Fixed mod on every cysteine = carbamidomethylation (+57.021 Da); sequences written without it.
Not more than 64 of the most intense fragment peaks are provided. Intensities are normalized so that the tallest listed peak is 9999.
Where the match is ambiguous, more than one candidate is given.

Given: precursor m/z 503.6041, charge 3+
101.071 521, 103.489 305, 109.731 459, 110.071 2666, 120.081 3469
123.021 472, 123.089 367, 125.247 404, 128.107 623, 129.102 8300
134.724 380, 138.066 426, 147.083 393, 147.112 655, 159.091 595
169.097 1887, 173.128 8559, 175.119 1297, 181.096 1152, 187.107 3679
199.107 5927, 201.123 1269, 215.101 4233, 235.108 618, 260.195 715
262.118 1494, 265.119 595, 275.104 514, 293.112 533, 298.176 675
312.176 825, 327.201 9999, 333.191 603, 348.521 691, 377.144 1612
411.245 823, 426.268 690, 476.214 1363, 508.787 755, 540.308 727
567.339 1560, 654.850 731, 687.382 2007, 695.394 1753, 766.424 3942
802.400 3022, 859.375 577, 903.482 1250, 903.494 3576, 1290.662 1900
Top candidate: TVEYLHAQGVVHR (confidence 99%)
PTMs: none | Error: +0.6 ppm | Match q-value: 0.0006 | Measured neutral mass: 1507.790 Da | Order taken from the database: T1-V2, E3-Y4, G9-V10
Assignments:
175.12,y1 +R
312.18,y2 +H
411.25,y3 +V
567.34,y5 +GV
695.39,y6 +Q
766.42,y7 +A
903.49,y8 +H
508.79,y9^2+ +L
654.85,y11^2+ +EY
201.12,b2 +TV
1290.66,y11-H2O
173.13,a2
101.07,imm. Q
110.07,imm. H

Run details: Protein digestion was performed with trypsin. Acquisition instrument: Orbitrap Fusion Lumos.